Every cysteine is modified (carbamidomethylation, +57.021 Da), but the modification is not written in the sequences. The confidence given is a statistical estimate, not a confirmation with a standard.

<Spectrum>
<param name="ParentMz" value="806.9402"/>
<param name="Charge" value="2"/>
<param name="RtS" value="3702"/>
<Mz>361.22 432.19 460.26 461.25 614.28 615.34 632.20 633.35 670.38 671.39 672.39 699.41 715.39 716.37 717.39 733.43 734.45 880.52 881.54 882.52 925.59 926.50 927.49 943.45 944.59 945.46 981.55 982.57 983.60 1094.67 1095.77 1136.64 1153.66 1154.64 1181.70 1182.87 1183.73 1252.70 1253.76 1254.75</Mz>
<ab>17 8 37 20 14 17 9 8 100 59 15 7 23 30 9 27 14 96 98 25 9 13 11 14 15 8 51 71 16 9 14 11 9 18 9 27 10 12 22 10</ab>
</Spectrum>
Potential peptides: {"M(+15.99)NVASLTPIPLPSTR": 0.99}
Modifications: oxidation on M1
Formula: C70H121N19O22S
Calculated mass: 1611.8654 Da
Precursor error: +0.3 ppm
Intensity explained: 52%
Cleavages seen: 7 of 14
Fragment matches:
m/z 361.22: b3
m/z 432.19: b4
m/z 460.26: y4
m/z 614.28: b6-H2O
m/z 615.34: b6-NH3
m/z 632.20: b6
m/z 670.38: y6
m/z 715.39: b7-H2O
m/z 716.37: b7-NH3
m/z 717.39: b7-NH3 13C
m/z 733.43: b7 or y14++
m/z 880.52: y8
m/z 926.50: b9-NH3
m/z 943.45: b9
m/z 981.55: y9
m/z 1094.67: y10
m/z 1136.64: b11-NH3
m/z 1153.66: b11
m/z 1181.70: y11
m/z 1252.70: y12

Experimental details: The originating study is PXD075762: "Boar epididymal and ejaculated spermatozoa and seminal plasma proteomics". The sample was obtained from Sus scrofa domesticus. Digestion of the proteins employed trypsin. Note that the data were acquired on LTQ Orbitrap Velos with CID fragmentation. The fragment scans are low resolution (about ±0.5 m/z).